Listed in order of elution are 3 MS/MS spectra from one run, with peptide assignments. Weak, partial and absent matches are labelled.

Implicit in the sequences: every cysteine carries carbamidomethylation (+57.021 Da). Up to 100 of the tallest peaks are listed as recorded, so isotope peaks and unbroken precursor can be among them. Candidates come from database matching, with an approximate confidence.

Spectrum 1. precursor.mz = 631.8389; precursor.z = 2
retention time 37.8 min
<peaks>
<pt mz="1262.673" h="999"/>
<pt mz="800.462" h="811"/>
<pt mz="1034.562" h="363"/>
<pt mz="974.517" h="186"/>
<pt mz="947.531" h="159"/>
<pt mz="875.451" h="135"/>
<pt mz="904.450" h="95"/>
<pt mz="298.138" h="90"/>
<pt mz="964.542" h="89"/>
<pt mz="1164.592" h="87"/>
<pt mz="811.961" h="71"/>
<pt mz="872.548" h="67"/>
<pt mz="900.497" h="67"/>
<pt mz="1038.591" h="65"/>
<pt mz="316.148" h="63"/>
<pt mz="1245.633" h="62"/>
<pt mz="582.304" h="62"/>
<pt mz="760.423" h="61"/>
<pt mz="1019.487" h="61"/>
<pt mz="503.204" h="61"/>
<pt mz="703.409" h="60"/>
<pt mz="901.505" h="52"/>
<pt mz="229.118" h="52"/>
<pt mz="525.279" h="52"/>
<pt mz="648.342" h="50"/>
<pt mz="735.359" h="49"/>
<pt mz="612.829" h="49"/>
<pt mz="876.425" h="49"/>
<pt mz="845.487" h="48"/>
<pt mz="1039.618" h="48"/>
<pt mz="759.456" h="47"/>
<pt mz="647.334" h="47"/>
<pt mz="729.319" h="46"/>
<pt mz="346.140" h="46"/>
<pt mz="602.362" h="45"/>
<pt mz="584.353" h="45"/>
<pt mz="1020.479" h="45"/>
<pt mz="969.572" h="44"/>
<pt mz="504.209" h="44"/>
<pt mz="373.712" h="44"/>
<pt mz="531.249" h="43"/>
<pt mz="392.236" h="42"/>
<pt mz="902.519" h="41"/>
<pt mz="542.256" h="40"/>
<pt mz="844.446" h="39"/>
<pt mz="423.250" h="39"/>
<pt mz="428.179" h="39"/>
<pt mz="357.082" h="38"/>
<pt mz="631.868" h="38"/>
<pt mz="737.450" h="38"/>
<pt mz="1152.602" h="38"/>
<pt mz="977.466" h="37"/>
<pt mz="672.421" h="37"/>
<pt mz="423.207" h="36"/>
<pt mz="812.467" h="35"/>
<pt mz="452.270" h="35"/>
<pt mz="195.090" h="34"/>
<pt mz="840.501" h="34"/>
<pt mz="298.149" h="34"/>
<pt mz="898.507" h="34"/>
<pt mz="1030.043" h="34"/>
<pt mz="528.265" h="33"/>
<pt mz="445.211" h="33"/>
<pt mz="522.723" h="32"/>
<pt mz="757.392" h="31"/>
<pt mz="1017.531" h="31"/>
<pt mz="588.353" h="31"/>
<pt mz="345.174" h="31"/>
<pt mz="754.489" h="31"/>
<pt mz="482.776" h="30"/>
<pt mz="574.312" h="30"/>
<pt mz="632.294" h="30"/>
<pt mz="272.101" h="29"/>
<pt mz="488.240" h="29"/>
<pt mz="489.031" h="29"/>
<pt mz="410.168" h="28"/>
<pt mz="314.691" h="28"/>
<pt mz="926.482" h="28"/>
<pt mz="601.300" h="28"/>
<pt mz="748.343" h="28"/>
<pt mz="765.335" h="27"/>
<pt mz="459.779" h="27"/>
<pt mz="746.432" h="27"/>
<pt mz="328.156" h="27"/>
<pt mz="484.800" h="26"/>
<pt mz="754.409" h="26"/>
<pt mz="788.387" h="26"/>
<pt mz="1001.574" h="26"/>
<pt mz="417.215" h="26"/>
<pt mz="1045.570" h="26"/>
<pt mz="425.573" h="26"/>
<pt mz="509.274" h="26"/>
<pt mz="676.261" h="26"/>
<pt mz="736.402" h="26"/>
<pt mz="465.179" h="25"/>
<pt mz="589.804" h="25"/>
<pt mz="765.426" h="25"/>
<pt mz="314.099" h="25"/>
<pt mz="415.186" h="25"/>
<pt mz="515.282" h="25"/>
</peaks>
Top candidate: VESFPTKIEGR (99%)
Molecular formula: C56H91N15O18
Source protein: Translation initiation factor IF-3 (infC, P0A709)
Organism: Escherichia coli
Precursor neutral mass: 1261.663 Da
Assigned peaks: 602.362 y5, 703.409 y6, 800.462 y7, 947.531 y8, 1034.562 y9, 582.304 y10(2+), 229.118 b2, 316.148 b3, 584.353 y5-H2O, 1017.531 y9-NH3, 509.274 y9-NH3(2+), 298.138 b3-H2O, 445.211 b4-H2O, 542.256 b5-H2O, 1262.673 prec

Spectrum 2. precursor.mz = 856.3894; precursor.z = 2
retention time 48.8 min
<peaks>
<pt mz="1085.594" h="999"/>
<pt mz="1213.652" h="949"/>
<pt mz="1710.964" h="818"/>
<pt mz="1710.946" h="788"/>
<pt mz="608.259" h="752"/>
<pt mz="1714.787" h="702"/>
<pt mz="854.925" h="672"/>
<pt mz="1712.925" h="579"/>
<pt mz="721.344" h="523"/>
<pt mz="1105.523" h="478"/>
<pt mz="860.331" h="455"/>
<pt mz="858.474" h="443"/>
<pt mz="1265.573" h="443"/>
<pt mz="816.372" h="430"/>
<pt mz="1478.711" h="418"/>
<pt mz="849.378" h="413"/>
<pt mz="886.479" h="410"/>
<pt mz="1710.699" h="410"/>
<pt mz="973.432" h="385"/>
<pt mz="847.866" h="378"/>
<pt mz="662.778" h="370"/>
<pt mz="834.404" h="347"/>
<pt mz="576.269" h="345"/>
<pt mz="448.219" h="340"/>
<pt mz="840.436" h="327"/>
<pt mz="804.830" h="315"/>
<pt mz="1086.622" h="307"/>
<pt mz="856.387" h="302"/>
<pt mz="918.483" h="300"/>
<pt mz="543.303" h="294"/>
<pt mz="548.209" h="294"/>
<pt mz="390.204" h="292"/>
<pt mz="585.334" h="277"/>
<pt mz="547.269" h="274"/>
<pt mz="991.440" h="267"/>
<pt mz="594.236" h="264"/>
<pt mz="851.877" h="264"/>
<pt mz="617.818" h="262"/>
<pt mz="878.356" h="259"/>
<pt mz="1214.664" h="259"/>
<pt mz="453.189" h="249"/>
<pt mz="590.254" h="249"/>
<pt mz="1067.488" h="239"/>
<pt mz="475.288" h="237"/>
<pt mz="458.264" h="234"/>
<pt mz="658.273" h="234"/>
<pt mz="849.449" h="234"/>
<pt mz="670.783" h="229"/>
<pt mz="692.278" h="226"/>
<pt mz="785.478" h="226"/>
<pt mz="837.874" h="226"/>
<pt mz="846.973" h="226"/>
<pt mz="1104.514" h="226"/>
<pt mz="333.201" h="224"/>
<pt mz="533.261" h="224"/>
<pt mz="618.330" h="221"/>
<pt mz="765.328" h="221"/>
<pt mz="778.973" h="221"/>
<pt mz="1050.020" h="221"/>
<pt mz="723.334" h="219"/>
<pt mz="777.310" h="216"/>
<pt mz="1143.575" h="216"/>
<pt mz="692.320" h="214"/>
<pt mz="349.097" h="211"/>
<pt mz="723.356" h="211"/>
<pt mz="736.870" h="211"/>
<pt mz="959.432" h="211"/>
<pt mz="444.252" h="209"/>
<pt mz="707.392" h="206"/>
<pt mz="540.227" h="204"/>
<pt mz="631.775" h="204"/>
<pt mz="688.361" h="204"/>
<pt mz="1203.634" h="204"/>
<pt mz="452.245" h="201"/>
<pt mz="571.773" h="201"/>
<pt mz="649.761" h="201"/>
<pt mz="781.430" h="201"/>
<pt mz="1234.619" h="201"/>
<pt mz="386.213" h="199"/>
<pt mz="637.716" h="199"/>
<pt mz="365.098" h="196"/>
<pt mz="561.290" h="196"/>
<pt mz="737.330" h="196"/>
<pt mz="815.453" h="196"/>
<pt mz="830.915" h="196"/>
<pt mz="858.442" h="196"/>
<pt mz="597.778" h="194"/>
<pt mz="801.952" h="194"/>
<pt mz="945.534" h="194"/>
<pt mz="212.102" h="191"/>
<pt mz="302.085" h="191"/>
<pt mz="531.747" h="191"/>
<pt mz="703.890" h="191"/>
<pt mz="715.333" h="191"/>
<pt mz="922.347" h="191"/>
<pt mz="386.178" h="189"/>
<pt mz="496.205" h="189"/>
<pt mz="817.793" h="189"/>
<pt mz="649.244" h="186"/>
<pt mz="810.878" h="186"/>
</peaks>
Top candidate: SDLM(+15.99)GEQTILCGMLQ (75%); alternatively something unlisted (25%)
Precursor neutral mass: 1710.764 Da
Assigned peaks: 448.219 y4, 608.259 y5, 721.344 y6, 649.244 b6, 777.310 b7, 878.356 b8, 991.440 b9, 1104.514 b10, 860.331 b8-H2O, 973.432 b9-H2O, 847.866 prec-NH3(2+), 856.387 prec(2+)

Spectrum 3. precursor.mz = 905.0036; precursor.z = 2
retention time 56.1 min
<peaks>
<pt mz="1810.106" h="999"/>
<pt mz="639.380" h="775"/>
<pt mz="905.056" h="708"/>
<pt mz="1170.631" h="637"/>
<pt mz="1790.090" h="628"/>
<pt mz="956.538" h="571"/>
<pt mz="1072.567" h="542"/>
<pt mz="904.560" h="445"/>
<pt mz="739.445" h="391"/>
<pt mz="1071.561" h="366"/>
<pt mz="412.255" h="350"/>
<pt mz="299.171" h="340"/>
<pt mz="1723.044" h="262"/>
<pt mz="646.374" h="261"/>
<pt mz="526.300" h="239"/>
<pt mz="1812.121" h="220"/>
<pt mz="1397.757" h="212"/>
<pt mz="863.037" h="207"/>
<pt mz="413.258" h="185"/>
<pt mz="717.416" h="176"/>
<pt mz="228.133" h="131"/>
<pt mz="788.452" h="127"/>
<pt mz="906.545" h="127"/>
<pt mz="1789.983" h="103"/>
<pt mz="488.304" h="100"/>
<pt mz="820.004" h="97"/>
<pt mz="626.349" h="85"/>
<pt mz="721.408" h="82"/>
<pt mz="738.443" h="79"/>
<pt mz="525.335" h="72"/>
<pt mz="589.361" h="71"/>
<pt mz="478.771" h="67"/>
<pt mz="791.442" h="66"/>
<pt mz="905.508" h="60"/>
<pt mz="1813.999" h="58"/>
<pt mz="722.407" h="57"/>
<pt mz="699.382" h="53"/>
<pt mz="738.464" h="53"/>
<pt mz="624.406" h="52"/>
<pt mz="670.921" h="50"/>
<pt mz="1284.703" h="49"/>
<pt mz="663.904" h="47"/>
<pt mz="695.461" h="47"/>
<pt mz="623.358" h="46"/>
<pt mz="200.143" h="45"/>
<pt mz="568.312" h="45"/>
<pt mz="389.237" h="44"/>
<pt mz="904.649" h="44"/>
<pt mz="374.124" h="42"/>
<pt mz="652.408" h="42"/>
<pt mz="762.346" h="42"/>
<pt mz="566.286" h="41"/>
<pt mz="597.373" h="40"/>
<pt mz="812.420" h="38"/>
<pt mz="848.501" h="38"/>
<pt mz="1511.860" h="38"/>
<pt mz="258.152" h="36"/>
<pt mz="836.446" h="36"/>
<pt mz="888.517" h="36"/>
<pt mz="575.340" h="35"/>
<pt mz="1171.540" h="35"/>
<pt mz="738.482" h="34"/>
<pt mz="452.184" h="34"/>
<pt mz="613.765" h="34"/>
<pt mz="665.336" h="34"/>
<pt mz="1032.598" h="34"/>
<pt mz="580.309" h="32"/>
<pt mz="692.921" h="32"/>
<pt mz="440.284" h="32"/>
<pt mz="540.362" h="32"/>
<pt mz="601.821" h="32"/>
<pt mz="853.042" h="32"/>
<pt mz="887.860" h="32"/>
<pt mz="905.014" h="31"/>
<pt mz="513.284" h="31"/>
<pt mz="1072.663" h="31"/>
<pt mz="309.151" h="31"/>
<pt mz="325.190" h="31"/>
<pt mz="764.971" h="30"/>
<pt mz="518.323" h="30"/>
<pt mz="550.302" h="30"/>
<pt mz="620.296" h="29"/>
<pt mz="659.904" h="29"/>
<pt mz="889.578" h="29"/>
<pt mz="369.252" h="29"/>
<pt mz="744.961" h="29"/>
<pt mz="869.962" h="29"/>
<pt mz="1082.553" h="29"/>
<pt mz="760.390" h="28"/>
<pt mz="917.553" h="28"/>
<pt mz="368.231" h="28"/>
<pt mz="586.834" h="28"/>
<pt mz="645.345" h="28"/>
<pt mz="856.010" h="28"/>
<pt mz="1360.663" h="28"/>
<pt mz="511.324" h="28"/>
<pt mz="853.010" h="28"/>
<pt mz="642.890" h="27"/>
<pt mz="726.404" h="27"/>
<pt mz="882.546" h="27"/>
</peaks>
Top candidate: (+43.01)-ALAINLVDPAAAGTVIEK (90%)
Molecular formula: C80H137N21O26
Source protein: D-galactose/methyl-galactoside binding periplasmic protein MglB (mglB, P0AEE5)
Organism: Escherichia coli
Precursor neutral mass: 1807.993 Da
Assigned peaks: 389.237 y3, 488.304 y4, 589.361 y5, 646.374 y6, 717.416 y7, 788.452 y8, 956.538 y10, 478.771 y10(2+), 1071.561 y11, 1170.631 y12, 1397.757 y14, 699.382 y14(2+), 791.442 y16(2+), 228.133 b2, 299.171 b3, 412.255 b4, 526.300 b5, 639.380 b6, 738.443 b7, 836.446 b8-NH3, 440.284 internal INLV, 413.258 b4 isotope

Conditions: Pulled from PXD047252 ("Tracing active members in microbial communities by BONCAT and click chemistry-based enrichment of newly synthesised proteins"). Organisms in this study: Saccharomyces cerevisiae and Escherichia coli str. K-12 substr. W3110. Digestion enzyme: trypsin. MS/MS acquired on Bruker Daltonics timsTOF series.